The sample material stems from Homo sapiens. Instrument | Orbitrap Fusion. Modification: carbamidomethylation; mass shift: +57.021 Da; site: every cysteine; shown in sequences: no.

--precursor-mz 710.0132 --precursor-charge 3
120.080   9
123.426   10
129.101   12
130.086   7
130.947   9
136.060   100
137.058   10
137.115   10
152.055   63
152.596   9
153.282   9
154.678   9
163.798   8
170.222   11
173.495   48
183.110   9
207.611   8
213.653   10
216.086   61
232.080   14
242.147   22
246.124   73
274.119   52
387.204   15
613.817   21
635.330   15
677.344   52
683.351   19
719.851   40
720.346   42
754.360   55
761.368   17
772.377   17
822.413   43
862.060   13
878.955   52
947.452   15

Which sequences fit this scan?
CLIK[Label:13C(6)15N(2)]S[Phospho]PDR[Label:13C(6)15N(4)]LADINYEGR[Label:13C(6)15N(4)] (99%)

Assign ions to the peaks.
y2 = 242.147, y6 = 761.368, y8 = 947.452, y10^2 = 613.817, y12^2 = 719.851, b2 = 274.119, b3 = 387.204, y13-H3PO4^2 = 754.360, y14-H3PO4^2 = 822.413, y15-H3PO4^2 = 878.955, b11-H3PO4^2 = 635.330, a2 = 246.124, prec-H3PO4^3 = 677.344, y12^2 isotope = 720.346

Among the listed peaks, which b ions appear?
b2 and b3.

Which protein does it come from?
Nuclear pore complex protein Nup98-Nup96 (NUP98, P52948), residues 835 to 851.

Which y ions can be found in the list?
y2, y6, y8, y10 and y12.